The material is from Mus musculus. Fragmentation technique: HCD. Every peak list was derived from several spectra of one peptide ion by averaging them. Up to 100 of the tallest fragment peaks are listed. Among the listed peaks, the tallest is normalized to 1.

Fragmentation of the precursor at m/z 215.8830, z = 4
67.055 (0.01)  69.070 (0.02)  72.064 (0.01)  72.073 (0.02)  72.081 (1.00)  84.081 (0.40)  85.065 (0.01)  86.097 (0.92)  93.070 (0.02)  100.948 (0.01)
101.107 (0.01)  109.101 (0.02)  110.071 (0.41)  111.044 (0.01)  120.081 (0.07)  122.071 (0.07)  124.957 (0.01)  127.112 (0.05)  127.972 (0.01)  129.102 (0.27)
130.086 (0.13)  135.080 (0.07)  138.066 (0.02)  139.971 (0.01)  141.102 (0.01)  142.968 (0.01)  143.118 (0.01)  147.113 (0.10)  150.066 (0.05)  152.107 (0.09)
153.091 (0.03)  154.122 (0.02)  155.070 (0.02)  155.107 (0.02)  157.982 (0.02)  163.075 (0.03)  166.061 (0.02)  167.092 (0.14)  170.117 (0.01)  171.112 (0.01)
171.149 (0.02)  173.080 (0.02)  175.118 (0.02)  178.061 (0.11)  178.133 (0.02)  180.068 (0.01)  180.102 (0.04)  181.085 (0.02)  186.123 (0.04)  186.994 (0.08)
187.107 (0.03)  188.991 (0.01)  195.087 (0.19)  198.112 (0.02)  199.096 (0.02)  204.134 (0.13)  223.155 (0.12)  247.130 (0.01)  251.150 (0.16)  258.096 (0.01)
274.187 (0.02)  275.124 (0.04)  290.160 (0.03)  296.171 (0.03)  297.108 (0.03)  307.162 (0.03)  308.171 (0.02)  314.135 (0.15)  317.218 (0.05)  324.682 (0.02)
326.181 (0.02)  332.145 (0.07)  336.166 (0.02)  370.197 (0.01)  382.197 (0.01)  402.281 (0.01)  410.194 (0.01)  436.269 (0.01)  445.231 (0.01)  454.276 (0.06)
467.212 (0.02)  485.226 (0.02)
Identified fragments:
72.081	imm(V)
84.081	imm(K-NH3)
86.097	imm(L/I)
101.107	imm(K)
110.071	imm(H)
129.102	y1-H2O
130.086	y1-NH3
143.118	int(LG-CO)
147.113	y1
167.092	int(GH-CO)
171.112	int(LG)
186.123	y2-H2O
187.107	y2-NH3
195.087	int(GH)
204.134	y2
223.155	int(HL-CO)
247.130	int(HH-CO)
251.150	int(HL)
275.124	int(HH)
296.171	y5(2+)
308.171	int(LGH)
317.218	y3
324.682	y6(2+)
332.145	int(GHH)
436.269	y4-H2O
445.231	int(LGHH)
454.276	y4
Best candidate: VLGHHLGK (very strong)
Modified residues: none; Monoisotopic mass: 859.5028 Da; Intensity explained: 74%; Backbone bonds with an ion: 6 of 7; Residues the ladder does not order: V1-L2